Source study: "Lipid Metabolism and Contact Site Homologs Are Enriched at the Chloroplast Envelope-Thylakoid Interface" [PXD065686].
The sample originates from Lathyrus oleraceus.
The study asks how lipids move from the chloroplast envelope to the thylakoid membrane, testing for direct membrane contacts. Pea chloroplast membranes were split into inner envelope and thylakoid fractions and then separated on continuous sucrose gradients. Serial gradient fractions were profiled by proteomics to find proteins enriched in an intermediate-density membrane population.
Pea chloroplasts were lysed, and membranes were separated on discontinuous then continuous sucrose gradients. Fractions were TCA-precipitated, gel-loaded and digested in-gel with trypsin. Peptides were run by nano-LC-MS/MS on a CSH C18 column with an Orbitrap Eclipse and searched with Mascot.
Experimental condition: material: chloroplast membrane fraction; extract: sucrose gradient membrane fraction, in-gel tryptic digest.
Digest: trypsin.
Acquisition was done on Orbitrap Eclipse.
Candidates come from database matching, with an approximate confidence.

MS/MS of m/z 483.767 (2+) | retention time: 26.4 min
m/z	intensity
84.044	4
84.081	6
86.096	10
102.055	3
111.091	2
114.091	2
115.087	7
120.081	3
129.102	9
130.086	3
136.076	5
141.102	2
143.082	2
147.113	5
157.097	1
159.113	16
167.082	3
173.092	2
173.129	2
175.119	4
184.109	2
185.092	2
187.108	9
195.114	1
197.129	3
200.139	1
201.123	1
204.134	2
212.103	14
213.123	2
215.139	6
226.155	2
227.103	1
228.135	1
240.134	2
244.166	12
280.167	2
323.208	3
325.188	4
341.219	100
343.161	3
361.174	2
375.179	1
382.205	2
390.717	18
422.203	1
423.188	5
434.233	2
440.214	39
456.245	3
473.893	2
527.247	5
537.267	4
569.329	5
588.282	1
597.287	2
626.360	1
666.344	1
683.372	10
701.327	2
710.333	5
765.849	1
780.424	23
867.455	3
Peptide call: VSPNIDPPK
Estimated probability: 99%
Could also be: n/a
Mods: none | Elemental formula: C43H71N11O14 | Monoisotopic mass: 965.5182 Da | Share of listed intensity explained: 79% | Bonds covered: 8 of 8 | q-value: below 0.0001 | Stretches of unproven order: none
Matched peaks:
| m/z | ion |
|---|---|
| 84.08 | imm(K-17) |
| 86.10 | imm(L/I) |
| 129.10 | y1-18 |
| 130.09 | y1-17 |
| 147.11 | y1 |
| 157.10 | internal SP-28 |
| 159.11 | a2 |
| 167.08 | internal SP-18 |
| 184.11 | internal PN-28 |
| 185.09 | internal SP |
| 187.11 | b2 |
| 195.11 | internal PP |
| 200.14 | internal NI-28 |
| 212.10 | internal PN |
| 226.16 | y2-18 |
| 228.14 | internal NI |
| 244.17 | y2 |
| 323.21 | y3-18 |
| 325.19 | internal PNI |
| 341.22 | y3 |
| 343.16 | internal NID |
| 382.21 | y7-17^2+ |
| 390.72 | y7^2+ |
| 434.23 | y8^2+ |
| 440.21 | internal PNID |
| 456.25 | y4 |
| 537.27 | internal PNIDP |
| 569.33 | y5 |
| 666.34 | y6-17 |
| 683.37 | y6 |
| 780.42 | y7 |
| 867.46 | y8 |